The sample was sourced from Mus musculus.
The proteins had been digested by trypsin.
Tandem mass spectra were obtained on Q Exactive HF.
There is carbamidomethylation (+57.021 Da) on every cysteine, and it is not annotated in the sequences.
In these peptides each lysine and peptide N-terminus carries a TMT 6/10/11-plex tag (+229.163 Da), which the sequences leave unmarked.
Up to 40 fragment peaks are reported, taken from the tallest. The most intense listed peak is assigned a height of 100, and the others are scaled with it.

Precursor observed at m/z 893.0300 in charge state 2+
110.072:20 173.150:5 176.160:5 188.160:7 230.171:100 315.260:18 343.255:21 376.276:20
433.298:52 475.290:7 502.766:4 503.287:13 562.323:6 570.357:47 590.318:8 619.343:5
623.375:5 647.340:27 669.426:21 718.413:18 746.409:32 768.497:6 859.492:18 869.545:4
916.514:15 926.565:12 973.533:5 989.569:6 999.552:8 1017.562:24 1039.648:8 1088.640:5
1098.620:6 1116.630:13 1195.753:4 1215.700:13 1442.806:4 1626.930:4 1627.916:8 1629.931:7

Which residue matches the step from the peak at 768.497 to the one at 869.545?
The two peaks differ by 101.048; this matches threonine (T), residue mass 101.048.

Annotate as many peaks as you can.
376.276 [y1 +K], 433.298 [y2 +G], 570.357 [y3 +H], 669.426 [y4 +V], 768.497 [y5 +V], 869.545 [y6 +T], 926.565 [y7 +G], 1039.648 [y8 +L], 1442.806 [y12], 343.255 [b1 +L], 503.287 [b2 +C], 590.318 [b3 +S], 647.340 [b4 +G], 746.409 [b5 +V], 859.492 [b6 +L], 916.514 [b7 +G], 1017.562 [b8 +T], 1116.630 [b9 +V], 1215.700 [b10 +V], 999.552 [b8-H2O], 1098.620 [b9-H2O], 315.260 [a1], 475.290 [a2], 562.323 [a3], 619.343 [a4], 718.413 [a5], 989.569 [a8], 1088.640 [a9], 110.072 [H immonium], 230.171 [whole tag]

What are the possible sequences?
1. LCSGVLGTVVHGK (99%)

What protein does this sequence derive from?
Mitochondrial carrier homolog 2 (Mtch2, Q791V5), residues 78 to 90.